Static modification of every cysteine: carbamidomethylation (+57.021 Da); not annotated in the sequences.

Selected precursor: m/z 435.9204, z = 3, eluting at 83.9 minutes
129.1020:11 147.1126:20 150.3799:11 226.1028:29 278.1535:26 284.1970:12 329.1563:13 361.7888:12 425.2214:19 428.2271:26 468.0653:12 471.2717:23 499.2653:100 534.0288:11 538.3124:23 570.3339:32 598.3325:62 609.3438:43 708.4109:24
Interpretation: RDGVAVVALFMK
Conf.: confident, 99%
Molecular formula: C59H100N16O15S
Observed mass: 1304.739 Da
Identified fragments: y1-H2O 129.1020 | y1 147.1126 | y2 278.1535 | internal-VAL 284.1970 | b3 329.1563 | y3 425.2214 | b4 428.2271 | b5 499.2653 | y4 538.3124 | a6 570.3339 | b6 598.3325 | y5 609.3438 | y6 708.4109

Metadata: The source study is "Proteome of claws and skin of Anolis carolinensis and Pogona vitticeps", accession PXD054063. Species in the dataset: Anolis carolinensis and Pogona vitticeps. Conditions of this sample: material: back skin. Enzyme used for proteolysis: trypsin. Precursors were fragmented using HCD; instrument: Orbitrap Exploris 480.